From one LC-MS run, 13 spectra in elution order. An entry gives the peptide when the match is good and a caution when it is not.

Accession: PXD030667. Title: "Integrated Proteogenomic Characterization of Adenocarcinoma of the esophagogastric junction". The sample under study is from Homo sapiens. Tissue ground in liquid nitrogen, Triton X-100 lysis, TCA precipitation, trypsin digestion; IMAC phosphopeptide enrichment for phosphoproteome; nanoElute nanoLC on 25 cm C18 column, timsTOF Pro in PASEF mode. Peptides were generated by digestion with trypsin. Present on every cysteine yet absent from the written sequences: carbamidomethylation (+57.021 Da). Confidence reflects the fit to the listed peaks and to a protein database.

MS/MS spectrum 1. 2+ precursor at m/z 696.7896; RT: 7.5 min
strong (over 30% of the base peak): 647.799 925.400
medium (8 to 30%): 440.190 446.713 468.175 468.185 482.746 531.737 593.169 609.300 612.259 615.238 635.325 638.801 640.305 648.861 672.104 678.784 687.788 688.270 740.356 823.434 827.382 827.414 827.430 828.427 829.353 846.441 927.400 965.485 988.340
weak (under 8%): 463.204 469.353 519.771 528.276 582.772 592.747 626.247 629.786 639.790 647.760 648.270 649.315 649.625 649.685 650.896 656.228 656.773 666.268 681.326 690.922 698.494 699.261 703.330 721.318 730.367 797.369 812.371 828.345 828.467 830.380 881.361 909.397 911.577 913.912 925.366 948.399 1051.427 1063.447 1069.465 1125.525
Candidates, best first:
- NDTHPTTGSAS[Phospho]PK	favoured
- NDTHPTTGS[Phospho]ASPK	outside chance
Organism: Homo sapiens
Ions assigned (first sequence): 440.190: a4; 463.204: y9^2; 468.185: b4; 482.746: y10-98^2; 528.276: y6-98; 531.737: y10^2; 615.238: b12-17^2; 626.247: y6; 647.799: parent-98^2; 648.270: b6-18; 687.788: parent-18^2; 688.270: parent-17^2; 730.367: y8-98; 827.430: y9-98; 828.345: y8; 925.400: y9; 1051.427: b11-98

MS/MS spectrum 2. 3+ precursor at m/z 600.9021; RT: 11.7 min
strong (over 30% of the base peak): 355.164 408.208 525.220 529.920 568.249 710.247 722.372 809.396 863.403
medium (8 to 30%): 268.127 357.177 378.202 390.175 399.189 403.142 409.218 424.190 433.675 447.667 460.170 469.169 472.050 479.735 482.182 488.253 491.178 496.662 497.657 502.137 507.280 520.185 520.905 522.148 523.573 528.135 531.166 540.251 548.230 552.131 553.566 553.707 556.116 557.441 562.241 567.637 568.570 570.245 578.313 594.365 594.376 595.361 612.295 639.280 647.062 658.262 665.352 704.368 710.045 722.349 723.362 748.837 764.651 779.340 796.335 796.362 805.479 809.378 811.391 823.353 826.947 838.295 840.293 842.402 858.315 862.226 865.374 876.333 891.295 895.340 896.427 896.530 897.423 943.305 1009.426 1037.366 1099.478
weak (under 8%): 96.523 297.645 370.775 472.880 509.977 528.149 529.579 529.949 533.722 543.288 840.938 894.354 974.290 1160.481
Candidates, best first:
- T[Phospho]SRDTS[Phospho]PSSGSAVSSSK	uncertain
- TS[Phospho]RDTS[Phospho]PSSGSAVSSSK	outside chance
- TSRDT[Phospho]S[Phospho]PSSGSAVSSSK	outside chance
Organism: Homo sapiens
Ions assigned (first sequence): 408.208: y4; 447.667: b8-98^2; 491.178: b9-98^2; 496.662: b8^2; 507.280: y5; 531.166: b9-18^2; 568.249: parent-98^3; 578.313: y6; 665.352: y7; 704.368: y8-18; 710.247: b6-98; 722.372: y8; 809.396: y9; 896.427: y10; 974.290: b8-18; 1160.481: y12

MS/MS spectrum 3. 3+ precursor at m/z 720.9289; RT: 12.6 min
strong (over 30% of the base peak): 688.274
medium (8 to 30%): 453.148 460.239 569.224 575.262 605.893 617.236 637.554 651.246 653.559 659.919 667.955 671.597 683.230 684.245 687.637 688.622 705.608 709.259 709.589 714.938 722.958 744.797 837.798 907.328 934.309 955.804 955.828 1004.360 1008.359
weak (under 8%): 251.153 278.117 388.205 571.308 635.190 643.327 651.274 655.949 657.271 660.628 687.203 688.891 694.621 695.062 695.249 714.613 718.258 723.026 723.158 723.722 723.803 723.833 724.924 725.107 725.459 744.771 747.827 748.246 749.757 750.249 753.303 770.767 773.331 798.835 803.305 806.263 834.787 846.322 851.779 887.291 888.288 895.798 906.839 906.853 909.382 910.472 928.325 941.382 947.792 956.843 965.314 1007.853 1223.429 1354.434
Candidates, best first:
- LHHYDERS[Phospho]DGES[Phospho]DSPEK	favoured
- LHHY[Phospho]DERSDGES[Phospho]DSPEK	outside chance
Organism: Homo sapiens
Ions assigned (first sequence): 251.153: b2; 388.205: b3; 453.148: int(ERS[Phospho]); 460.239: y4; 575.262: y5; 617.236: b9^2; 637.554: y15^3; 688.274: parent-98^3; 714.938: parent-18^3; 744.771: b12-98^2; 748.246: y12^2; 773.331: y7-98; 887.291: y14^2; 906.839: y15-98^2; 928.325: y8; 934.309: b15-18^2; 955.828: y15^2; 1007.853: b16^2; 1008.359: b16^2 M+1

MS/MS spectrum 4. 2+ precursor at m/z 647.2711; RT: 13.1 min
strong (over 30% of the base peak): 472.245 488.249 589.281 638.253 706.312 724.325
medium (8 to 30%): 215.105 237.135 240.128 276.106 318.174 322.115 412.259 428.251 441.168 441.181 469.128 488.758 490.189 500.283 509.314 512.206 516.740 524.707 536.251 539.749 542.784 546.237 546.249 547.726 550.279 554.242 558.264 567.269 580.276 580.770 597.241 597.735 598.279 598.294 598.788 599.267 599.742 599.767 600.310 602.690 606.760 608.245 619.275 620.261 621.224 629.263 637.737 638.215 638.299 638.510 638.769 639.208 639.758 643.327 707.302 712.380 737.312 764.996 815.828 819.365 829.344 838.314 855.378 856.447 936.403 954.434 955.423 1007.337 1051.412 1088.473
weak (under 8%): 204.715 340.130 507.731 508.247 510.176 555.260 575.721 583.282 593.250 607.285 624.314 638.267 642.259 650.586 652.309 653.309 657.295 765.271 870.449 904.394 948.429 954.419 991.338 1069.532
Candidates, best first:
- SDHTLTS[Phospho]PGGGGK	favoured
- SDHTLT[Phospho]SPGGGGK	outside chance
Organism: Homo sapiens
Ions assigned (first sequence): 318.174: y4; 322.115: b3-18; 340.130: b3; 441.168: b4; 472.245: y6; 536.251: b5-18; 546.249: y11^2; 598.294: parent-98^2; 638.267: parent-18^2; 638.769: parent-17^2; 724.325: b7-98; 856.447: y10-98; 936.403: y10-18; 954.434: y10

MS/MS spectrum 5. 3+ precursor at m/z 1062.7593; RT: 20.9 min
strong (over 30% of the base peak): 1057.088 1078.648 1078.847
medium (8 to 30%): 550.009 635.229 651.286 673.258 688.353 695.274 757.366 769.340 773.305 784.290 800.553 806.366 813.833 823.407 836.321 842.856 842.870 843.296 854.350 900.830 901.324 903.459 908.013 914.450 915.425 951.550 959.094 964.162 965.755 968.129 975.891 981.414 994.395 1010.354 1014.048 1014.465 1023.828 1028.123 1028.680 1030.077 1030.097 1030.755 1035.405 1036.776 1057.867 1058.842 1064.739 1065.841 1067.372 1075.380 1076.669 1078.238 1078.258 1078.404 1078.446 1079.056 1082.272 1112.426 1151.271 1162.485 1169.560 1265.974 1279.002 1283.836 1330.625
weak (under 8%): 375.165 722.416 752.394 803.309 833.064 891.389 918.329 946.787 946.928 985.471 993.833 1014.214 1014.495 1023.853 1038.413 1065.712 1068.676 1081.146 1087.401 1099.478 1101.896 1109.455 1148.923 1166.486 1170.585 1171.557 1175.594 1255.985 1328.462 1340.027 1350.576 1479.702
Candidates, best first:
- MDKHEPHQDS[Phospho]GEEAEGCPSAPEETPVDK	favoured
- MDKHEPHQDSGEEAEGCPS[Phospho]APEETPVDK	outside chance
Organism: Homo sapiens
Ions assigned (first sequence): 375.165: b3; 688.353: y6; 836.321: b14^2; 900.830: b15^2; 901.324: b15^2 M+1; 914.450: y8; 985.471: y9; 1030.097: parent-98^3; 1057.088: parent-17^3; 1057.867: b18^2; 1169.560: y11

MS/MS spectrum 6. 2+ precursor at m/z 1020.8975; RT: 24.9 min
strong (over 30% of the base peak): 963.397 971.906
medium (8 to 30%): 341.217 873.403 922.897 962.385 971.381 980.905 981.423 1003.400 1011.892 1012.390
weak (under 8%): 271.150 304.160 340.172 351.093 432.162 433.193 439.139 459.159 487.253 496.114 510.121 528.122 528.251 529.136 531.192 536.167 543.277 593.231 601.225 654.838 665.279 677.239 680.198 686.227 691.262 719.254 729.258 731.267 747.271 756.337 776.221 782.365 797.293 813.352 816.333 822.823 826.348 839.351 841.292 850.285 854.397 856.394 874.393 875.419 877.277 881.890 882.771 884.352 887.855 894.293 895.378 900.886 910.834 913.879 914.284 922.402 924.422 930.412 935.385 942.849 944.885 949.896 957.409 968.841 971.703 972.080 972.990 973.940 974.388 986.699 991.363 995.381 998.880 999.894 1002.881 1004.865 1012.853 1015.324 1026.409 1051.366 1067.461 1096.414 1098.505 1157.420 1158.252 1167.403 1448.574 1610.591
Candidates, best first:
- RNS[Phospho]TSSTNQNMFCEER	uncertain
- RNSTS[Phospho]STNQNMFCEER	outside chance
- RNSTSS[Phospho]TNQNMFCEER	outside chance
- RNSTSST[Phospho]NQNMFCEER	outside chance
Organism: Homo sapiens
Ions assigned (first sequence): 271.150: b2; 304.160: y2; 340.172: b3-98; 528.251: b5-98; 593.231: y4; 797.293: b7-17; 942.849: y15^2; 971.906: parent-98^2; 1011.892: parent-18^2; 1012.390: parent-17^2; 1096.414: y8-17; 1448.574: b12

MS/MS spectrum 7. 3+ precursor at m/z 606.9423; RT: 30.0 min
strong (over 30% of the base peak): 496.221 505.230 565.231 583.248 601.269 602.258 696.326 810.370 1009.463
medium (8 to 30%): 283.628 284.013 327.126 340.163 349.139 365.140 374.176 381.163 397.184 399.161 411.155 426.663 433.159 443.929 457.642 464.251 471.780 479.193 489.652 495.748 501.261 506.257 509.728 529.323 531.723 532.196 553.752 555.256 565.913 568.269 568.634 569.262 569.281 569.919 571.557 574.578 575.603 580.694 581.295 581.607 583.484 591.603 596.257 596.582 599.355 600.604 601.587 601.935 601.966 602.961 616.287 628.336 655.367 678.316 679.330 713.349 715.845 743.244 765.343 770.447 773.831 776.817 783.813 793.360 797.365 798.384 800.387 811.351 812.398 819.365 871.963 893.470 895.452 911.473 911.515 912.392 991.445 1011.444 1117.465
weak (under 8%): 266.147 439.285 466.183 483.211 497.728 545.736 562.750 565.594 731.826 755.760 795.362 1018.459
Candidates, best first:
- SHSSPSLNPDT[Phospho]SPITAK	probable
Calculated mass: 1817.8197 Da
Mass error: -8.0 ppm
Organism: Homo sapiens
Residues whose order the peaks leave open: S1-S4, T11-S12, P13-K17
Ions assigned: 327.126: int(NPD); 397.184: b8-17^2; 399.161: b4; 496.221: b5; 505.230: y9^2; 529.323: y5; 553.752: y10-17^2; 565.231: b6-18; 583.248: b6; 601.269: parent-17^3; 678.316: b7-18; 696.326: b7; 793.360: b8-17; 797.365: y7; 810.370: b8; 911.473: y9-98; 912.392: y8; 991.445: y9-18; 1009.463: y9

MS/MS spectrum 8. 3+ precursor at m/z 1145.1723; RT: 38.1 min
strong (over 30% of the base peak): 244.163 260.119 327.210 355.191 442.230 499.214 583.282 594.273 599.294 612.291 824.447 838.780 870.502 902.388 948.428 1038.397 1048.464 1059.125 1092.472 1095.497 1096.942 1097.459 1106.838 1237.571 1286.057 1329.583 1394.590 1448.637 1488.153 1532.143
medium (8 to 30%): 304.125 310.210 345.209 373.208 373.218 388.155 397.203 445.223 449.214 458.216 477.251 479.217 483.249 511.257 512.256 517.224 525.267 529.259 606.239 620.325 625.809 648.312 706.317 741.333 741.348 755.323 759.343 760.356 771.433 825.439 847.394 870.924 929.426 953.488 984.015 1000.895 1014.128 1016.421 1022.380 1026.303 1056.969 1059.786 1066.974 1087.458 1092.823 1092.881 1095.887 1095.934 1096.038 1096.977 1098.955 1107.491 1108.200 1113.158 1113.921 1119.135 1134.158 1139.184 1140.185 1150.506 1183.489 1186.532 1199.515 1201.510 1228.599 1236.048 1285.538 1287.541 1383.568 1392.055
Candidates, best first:
- SATLSSTESTASEMQEEMKGS[Phospho]VEEPKPEEPK	favoured
- SATLSSTESTAS[Phospho]EMQEEMKGSVEEPKPEEPK	outside chance
Organism: Homo sapiens
Ions assigned (first sequence): 244.163: y2; 260.119: b3; 345.209: a4; 355.191: b4-18; 373.208: b4; 442.230: b5-18; 477.251: y8^2; 529.259: b6-18; 599.294: y5; 625.809: y11-98^2; 648.312: b7; 759.343: b8-18; 824.447: y7; 953.488: y8; 1092.472: y29^3; 1139.184: parent-18^3; 1150.506: y20-98^2; 1199.515: y20^2; 1285.538: y22^2; 1383.568: b14

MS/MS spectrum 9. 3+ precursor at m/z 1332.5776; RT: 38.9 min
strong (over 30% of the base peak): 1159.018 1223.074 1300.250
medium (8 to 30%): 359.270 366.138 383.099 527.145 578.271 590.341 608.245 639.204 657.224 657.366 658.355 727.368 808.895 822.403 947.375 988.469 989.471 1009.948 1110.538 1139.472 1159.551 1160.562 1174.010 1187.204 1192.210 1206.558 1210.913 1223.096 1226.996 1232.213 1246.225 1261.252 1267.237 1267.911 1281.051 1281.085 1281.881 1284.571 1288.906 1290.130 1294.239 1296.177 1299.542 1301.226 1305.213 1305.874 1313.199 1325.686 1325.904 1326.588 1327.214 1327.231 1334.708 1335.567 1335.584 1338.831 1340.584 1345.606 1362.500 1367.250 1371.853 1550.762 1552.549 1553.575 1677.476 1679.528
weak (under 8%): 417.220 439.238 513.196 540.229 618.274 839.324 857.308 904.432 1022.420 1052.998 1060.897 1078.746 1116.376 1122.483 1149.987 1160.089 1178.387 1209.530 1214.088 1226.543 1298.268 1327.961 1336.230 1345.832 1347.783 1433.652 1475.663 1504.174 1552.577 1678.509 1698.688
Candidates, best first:
- S[Phospho]GSALLQS[Phospho]QSSTEDPKDEPAELKPDSEDLSSQSSASK	outside chance
- S[Phospho]GSALLQSQSS[Phospho]TEDPKDEPAELKPDSEDLSSQSSASK	outside chance
- S[Phospho]GSALLQSQS[Phospho]STEDPKDEPAELKPDSEDLSSQSSASK	outside chance
Ions assigned (first sequence): 383.099: b4; 904.432: y17^2; 988.469: y19^2; 1052.998: y20^2; 1209.530: b12-98; 1214.088: y23-18^2; 1223.096: y23^2; 1326.588: parent-18^3; 1340.584: y13

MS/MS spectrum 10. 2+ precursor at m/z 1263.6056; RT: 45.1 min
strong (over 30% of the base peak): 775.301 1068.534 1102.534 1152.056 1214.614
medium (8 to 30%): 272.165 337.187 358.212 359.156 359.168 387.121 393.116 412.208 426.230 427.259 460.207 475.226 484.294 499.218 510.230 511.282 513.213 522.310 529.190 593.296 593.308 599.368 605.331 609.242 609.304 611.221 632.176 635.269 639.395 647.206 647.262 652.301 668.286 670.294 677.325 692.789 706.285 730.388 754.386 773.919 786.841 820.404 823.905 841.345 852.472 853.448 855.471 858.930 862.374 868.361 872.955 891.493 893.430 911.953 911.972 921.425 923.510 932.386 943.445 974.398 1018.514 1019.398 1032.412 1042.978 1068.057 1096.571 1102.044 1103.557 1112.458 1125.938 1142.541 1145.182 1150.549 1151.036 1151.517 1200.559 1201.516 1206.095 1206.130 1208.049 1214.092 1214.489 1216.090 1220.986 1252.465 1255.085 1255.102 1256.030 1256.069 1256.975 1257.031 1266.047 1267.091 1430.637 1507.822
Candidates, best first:
- KPS[Phospho]PSESPEPWKPFPAVSPEPR	uncertain
- KPSPS[Phospho]ESPEPWKPFPAVSPEPR	outside chance
- KPSPSES[Phospho]PEPWKPFPAVSPEPR	outside chance
Organism: Homo sapiens
Ions assigned (first sequence): 706.285: b6; 775.301: b7-18; 852.472: y8; 858.930: y15-17^2; 872.955: b16-98^2; 921.425: b9-98; 1019.398: b9; 1096.571: y10; 1102.044: y20-98^2; 1142.541: y20-17^2; 1150.549: y21-98^2; 1151.036: y20^2; 1214.614: parent-98^2; 1255.102: parent-17^2; 1430.637: b12; 1507.822: y13

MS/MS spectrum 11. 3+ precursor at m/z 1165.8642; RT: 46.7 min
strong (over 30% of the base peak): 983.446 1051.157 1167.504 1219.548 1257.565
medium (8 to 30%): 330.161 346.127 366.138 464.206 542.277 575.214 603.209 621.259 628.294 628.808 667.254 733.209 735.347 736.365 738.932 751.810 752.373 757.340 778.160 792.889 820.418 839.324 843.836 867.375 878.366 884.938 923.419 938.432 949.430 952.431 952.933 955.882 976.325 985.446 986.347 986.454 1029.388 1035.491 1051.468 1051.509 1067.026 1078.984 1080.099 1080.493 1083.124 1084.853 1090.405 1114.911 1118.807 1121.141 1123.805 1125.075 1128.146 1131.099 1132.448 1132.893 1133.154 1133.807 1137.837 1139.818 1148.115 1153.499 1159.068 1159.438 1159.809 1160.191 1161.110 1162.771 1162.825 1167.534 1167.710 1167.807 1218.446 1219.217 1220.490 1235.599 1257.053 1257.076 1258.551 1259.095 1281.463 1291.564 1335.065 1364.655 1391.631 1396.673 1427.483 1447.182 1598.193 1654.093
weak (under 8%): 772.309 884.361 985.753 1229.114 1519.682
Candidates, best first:
- DETPCPALVPPTDSLGPGDRSPPGSPST[Phospho]PTEQR	outside chance
- DETPCPALVPPTDSLGPGDRSPPGS[Phospho]PSTPTEQR	outside chance
- DETPCPALVPPTDSLGPGDRSPPGSPS[Phospho]TPTEQR	outside chance
Ions assigned (first sequence): 346.127: b3; 575.214: a5; 603.209: b5; 923.419: y17^2; 983.446: b9; 1080.493: b10; 1160.191: parent-17^3; 1235.599: y12-98; 1257.076: y24^2; 1447.182: y28^2

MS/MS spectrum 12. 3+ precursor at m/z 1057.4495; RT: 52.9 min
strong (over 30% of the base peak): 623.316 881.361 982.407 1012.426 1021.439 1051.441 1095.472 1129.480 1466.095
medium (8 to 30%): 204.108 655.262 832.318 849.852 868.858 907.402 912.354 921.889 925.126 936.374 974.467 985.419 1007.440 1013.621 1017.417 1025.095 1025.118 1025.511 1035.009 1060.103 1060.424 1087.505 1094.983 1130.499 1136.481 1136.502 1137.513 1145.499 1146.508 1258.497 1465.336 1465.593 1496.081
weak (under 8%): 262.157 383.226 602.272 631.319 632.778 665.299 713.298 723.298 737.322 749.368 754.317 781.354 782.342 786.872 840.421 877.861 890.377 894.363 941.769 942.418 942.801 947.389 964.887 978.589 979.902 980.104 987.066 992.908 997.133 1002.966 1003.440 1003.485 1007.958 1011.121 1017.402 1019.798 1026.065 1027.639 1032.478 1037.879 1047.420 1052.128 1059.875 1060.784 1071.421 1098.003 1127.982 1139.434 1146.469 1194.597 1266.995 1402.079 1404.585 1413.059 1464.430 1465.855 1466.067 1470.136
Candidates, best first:
- S[Phospho]PVSFSPTDHSLSTSSGSSIFTPEYDDSR	favoured
- SPVSFS[Phospho]PTDHSLSTSSGSSIFTPEYDDSR	outside chance
- SPVS[Phospho]FSPTDHSLSTSSGSSIFTPEYDDSR	outside chance
Organism: Homo sapiens
Ions assigned (first sequence): 655.262: y5; 665.299: y11^2; 737.322: y13^2; 868.858: b17-18^2; 877.861: b17^2; 881.361: y7; 964.887: b19^2; 982.407: y8; 1012.426: b20-18^2; 1021.439: b20^2; 1051.441: parent-18^3; 1094.983: b21^2; 1129.480: y9; 1136.502: b22-18^2; 1145.499: b22^2; 1404.585: b13-18

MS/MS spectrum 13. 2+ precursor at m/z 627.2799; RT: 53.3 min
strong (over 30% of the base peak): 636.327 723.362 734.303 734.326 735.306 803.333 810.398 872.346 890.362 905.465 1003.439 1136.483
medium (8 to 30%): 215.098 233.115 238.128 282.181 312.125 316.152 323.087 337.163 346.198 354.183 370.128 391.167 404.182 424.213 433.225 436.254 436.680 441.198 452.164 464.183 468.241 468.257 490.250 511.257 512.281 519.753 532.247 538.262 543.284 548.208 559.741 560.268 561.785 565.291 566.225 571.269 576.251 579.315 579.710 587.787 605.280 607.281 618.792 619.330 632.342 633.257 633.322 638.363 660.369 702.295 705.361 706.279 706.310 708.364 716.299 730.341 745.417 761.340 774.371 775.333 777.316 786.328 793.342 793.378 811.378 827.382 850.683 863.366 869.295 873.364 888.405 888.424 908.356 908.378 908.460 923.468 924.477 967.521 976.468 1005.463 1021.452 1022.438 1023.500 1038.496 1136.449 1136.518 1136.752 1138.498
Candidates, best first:
- TPSLS[Phospho]PASSLDV	uncertain
- T[Phospho]PSLSPASSLDV	uncertain
- TPS[Phospho]LSPASSLDV	outside chance
Organism: Homo sapiens
Ions assigned (first sequence): 215.098: y2-18; 233.115: y2; 316.152: int(SLD); 346.198: y3; 433.225: y4; 468.241: b5-98; 548.208: b5-18; 565.291: b6-98; 566.225: b5; 571.269: int(PASSLD); 636.327: b7-98; 716.299: b7-18; 723.362: b8-98; 734.303: b7; 803.333: b8-18; 810.398: b9-98; 890.362: b9-18; 908.378: b9; 923.468: b10-98; 1003.439: b10-18; 1021.452: b10; 1038.496: b11-98; 1136.483: b11